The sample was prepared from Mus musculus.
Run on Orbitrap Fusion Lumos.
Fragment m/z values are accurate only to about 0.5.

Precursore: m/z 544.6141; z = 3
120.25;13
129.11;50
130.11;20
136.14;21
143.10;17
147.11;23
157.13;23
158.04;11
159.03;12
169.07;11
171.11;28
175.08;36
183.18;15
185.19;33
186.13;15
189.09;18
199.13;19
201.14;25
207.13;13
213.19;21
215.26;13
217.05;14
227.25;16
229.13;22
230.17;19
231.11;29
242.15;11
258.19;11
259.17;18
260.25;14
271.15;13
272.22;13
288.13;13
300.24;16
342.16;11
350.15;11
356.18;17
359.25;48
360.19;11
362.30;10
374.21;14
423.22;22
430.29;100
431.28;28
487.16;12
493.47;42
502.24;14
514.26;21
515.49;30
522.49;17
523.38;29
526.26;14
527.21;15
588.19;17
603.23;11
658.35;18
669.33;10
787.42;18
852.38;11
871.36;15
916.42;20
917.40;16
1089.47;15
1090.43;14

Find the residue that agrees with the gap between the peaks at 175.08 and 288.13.
Measured gap 113.05 versus residue mass 113.08: a match to leucine or isoleucine (L/I).

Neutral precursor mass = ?
1630.820 Da, which is the difference m/z − 1.00728 multiplied by 3.

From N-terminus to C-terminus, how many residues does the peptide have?
A total of 14 residues.

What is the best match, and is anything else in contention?
[-18.0106]-EFDLTKEEDLAALR, 0.99

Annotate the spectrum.
  157.13 y1-H2O
  175.08 y1
  231.11 a2
  259.17 b2
  271.15 y2-NH3
  288.13 y2
  342.16 y3-NH3
  359.25 y3
  360.19 y3 iso1
  374.21 b3
  423.22 b7++
  430.29 y4
  431.28 y4 iso1
  487.16 b4
  588.19 b5
  658.35 y6
  787.42 y7
  916.42 y8
  1089.47 b9

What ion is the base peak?
Peak at m/z 430.29, assigned y4: the last 4 residues (AALR), charge 1+.

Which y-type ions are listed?
y1, y2, y3, y4, y6, y7 and y8.

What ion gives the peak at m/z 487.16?
The peak at m/z 487.16 is the ion b4, which here means the first 4 residues (EFDL), charge 1+.